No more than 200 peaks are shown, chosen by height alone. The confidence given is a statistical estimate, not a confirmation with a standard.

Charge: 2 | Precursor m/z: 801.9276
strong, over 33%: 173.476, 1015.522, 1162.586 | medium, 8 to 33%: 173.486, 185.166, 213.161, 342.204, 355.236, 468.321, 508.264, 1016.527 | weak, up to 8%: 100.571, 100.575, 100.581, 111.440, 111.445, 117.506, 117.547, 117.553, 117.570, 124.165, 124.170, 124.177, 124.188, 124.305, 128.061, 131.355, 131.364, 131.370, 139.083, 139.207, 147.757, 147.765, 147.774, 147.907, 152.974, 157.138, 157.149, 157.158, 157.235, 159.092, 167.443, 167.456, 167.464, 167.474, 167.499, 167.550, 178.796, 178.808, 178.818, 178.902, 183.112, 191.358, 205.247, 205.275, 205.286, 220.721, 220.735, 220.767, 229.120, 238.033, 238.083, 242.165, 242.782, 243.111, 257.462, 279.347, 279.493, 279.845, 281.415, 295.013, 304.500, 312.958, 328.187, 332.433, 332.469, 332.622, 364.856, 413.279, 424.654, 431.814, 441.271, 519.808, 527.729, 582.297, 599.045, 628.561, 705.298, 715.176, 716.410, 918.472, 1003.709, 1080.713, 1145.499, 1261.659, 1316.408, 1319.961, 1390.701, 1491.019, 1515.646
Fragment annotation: 716.410 y6, 918.472 y8 +SD, 1015.522 y9 +P, 508.264 y9^2, 1162.586 y10 +F, 1261.659 y11 +V, 1390.701 y12 +E, 213.161 b2 +IV, 342.204 b3 +E, 441.271 b4 +V, 185.166 a2, 413.279 a4, 328.187 internal VEV, 1016.527 y9 13C
Top candidate: IVEVFPSDTQAQIR, 90%
Chemical formula: C71H115N19O23; Precursor error: -0.4 ppm; Backbone bonds with an ion: 6 of 13; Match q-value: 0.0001; Species: Nitratidesulfovibrio vulgaris; Precursor neutral mass: 1601.841 Da

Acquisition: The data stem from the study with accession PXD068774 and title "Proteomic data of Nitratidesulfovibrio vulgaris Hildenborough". The sample is from Nitratidesulfovibrio vulgaris str. Hildenborough. Sample conditions: strain: Hildenborough DSM 644; material: whole cell pellet; treatment: no sulfamethoxazole; dose: 0 µM; medium: hydrogen, acetate, sulfate; time: day 31, late stationary phase; extract: tryptic digest of crude extract. Cleavage enzyme: trypsin. Acquisition details: instrument Orbitrap Fusion, fragmentation HCD.